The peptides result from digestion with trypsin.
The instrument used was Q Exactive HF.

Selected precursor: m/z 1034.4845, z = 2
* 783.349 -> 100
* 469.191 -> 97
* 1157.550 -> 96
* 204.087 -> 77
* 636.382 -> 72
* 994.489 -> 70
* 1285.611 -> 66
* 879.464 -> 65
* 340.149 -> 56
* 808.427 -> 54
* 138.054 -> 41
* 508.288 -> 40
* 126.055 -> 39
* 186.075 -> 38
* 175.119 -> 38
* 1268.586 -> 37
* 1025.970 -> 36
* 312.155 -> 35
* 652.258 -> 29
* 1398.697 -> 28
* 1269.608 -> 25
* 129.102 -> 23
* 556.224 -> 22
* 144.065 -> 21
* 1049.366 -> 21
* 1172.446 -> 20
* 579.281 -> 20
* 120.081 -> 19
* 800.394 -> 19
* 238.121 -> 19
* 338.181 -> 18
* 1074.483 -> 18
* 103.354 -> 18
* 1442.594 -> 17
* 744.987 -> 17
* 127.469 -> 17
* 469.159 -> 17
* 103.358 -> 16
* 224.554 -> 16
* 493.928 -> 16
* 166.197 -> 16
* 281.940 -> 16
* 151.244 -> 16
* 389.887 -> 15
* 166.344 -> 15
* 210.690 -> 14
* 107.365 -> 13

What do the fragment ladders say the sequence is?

Neutral mass 2066.954 Da (precursor m/z 1034.4845, 2+).

y ions in order from the C-terminus, measured from water plus a proton (19.018):
y1 175.119: +156.101 = R
y2 338.181: +163.062 = Y
y4 508.288: +170.107 = a gap (could be A + V, or G + L/I, in either order)
y5 636.382: +128.094 = K
y7 808.427: +172.045 = a gap (could be D + G, in either order)
y8 879.464: +71.037 = A
y9 994.489: +115.025 = D
y10 1157.550: +163.061 = Y
y11 1285.611: +128.061 = Q
y12 1398.697: +113.086 = L/I
MH+ minus the last y ion: 669.26 = residues not identified by this step

b-ion ladder, read starting at the N-terminus, from a single proton (1.007):
b? 340.149: +339.142 = residues not identified by this step
b? 469.191: +129.042 = E
b? 556.224: +87.033 = S
b? 783.349: +227.125 = a gap (could be A + R, or L/I + N, or Q + V, in either order)

Across the two ladders, b 556.224 to the complement of y 1398.697: 114.05 = N

That gives {339.142}ESNLQYDA{172.045}K{170.107}YR; these steps do not settle the rest. Read L as L or I.

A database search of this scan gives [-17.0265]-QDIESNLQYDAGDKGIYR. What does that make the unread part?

[-17.0265]-QDI accounts for the 339.142 gap (calc. 339.143).
GD accounts for the 172.045 gap (calc. 172.048).
GI accounts for the 170.107 gap (calc. 170.106).
Its calculated mass is 2066.955 Da, and the precursor gives 2066.954.

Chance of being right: 99%
Fragment assignments: y1+ (175.119), a3+ (312.155), y2+ (338.181), b3+ (340.149), b4+ (469.191), y4+ (508.288), b5+ (556.224), y10++ (579.281), y5+ (636.382), b6-H2O+ (652.258), b7+ (783.349), y14++ (800.394), y7+ (808.427), y8+ (879.464), y9+ (994.489), precursor-NH3++ (1025.970), y10+ (1157.550), y11-NH3+ (1268.586), y11+ (1285.611), y12+ (1398.697)